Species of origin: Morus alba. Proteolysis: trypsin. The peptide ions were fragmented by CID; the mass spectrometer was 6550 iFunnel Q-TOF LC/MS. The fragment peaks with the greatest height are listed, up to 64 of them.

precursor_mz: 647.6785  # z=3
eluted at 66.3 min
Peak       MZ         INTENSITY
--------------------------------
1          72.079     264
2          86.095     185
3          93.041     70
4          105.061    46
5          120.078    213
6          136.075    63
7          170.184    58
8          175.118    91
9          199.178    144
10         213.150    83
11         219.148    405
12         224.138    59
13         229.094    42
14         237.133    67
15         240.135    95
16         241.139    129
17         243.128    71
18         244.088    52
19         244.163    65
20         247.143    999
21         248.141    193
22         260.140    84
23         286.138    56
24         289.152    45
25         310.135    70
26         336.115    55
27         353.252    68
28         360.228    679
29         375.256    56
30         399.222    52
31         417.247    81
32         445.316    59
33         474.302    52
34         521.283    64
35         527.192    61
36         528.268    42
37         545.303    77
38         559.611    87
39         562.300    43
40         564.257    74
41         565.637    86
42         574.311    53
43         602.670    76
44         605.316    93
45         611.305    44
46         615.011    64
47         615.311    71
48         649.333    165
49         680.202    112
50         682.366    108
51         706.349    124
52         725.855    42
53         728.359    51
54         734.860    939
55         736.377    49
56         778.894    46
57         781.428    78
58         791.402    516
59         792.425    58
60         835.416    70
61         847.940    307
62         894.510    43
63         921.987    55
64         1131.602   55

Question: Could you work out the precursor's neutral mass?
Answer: 1940.014 Da; that is (m/z − 1.00728) times 3.

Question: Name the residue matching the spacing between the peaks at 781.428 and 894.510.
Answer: Here the gap is 113.082, a match for leucine or isoleucine (L/I) with its residue mass of 113.084.

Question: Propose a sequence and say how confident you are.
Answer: VFLIGDSSGGNLVHEVAAR
Match confidence: 99%
Other possibilities: none close

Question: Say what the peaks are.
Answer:
72.08,immonium V
86.10,immonium L/I
175.12,y1
219.15,a2
229.09,GGN internal
237.13,VH internal
247.14,b2
286.14,IGD internal
360.23,b3
399.22,LIGD internal
545.30,y5
605.32,y12^2+
682.37,y6
706.35,y14^2+
725.86,y15-18^2+
734.86,y15^2+
781.43,y7
791.40,y16^2+
847.94,y17^2+
894.51,y8

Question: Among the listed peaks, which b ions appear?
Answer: b2 and b3.